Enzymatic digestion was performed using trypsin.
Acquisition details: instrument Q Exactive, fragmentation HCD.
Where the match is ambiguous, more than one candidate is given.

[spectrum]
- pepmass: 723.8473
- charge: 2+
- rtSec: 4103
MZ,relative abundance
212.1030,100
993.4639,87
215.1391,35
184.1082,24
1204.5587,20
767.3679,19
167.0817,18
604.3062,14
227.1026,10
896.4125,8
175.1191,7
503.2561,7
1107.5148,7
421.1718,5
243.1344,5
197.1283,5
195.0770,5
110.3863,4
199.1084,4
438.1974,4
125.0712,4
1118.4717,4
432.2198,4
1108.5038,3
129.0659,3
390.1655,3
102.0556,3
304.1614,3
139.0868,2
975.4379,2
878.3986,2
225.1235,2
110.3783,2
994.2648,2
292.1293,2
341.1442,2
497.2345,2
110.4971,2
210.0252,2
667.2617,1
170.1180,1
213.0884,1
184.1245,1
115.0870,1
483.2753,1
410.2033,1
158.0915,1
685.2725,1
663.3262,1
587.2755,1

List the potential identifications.
EIPNPEYTAQER
Chance of being right: 0.99
Other possibilities: none found

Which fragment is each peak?
102.0556 (a1), 158.0915 (y1-NH3), 175.1191 (y1), 184.1082 (PN-CO internal), 199.1084 (PE-CO internal), 212.1030 (PN internal), 215.1391 (a2), 225.1235 (b2-H2O), 227.1026 (PE internal), 243.1344 (b2), 304.1614 (y2), 341.1442 (NPE internal), 390.1655 (PEY internal), 432.2198 (y3), 438.1974 (PNPE internal), 497.2345 (y8^2), 503.2561 (y4), 587.2755 (y5-NH3), 604.3062 (y5), 767.3679 (y6), 878.3986 (y7-H2O), 896.4125 (y7), 993.4639 (y8), 1107.5148 (y9), 1204.5587 (y10)

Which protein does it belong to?
Uncharacterized protein (LtaPh_2316300, A0A640KGG8, Leishmania tarentolae), residues 649 to 660.

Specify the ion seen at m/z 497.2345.
The ion observed at m/z 497.2345 is y8^2. It represents the last 8 residues (PEYTAQER), charge 2+.

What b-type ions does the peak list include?
b2.

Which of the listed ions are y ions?
y1, y2, y3, y4, y5, y6, y7, y8, y9 and y10.